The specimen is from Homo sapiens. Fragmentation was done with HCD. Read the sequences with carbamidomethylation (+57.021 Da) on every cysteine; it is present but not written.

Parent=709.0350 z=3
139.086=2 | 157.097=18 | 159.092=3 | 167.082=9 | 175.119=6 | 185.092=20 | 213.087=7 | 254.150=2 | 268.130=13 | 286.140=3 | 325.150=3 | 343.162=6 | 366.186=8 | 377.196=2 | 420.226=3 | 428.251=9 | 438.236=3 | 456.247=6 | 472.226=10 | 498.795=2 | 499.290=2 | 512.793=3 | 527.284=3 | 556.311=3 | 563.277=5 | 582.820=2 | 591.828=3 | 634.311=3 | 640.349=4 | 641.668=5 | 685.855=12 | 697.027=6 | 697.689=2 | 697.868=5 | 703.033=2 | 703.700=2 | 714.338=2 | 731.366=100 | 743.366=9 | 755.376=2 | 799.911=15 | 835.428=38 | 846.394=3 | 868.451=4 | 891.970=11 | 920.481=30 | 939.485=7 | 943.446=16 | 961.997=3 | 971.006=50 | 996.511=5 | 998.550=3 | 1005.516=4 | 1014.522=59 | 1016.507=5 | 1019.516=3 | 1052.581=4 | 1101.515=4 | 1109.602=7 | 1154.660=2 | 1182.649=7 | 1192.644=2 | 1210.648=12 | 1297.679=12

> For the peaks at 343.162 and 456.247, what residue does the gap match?
The gap comes to 113.085. The residue that fits is leucine or isoleucine (L/I), residue mass 113.084.

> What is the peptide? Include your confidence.
PSTGLALDRLSAPDPAWMAR 99%

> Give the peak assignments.
731.366  y6
1014.522  y19^2+
971.006  y18^2+
835.428  y15^2+
920.481  y17^2+
185.092  b2
157.097  a2
943.446  y8
799.911  y14^2+
268.130  b3-H2O
685.855  y12^2+
891.970  y16^2+
472.226  y8^2+
167.082  b2-H2O
743.366  y13^2+
428.251  a5
366.186  y6^2+
213.087  internal-PD
1182.649  b12
343.162  b4
456.247  b5
175.119  y1
563.277  y4
697.868  b14^2+
640.349  b13^2+
1005.516  y19-H2O^2+
1101.515  y10
286.140  b3
961.997  y18-H2O^2+
846.394  y7
591.828  b12^2+
159.092  imm W
512.793  b10^2+
634.311  y5
325.150  b4-H2O
438.236  b5-H2O
527.284  b6
556.311  b11^2+
582.820  b12-H2O^2+
499.290  a6
703.033  precursor-H2O^3+
714.338  y6-NH3
1154.660  a12
377.196  y3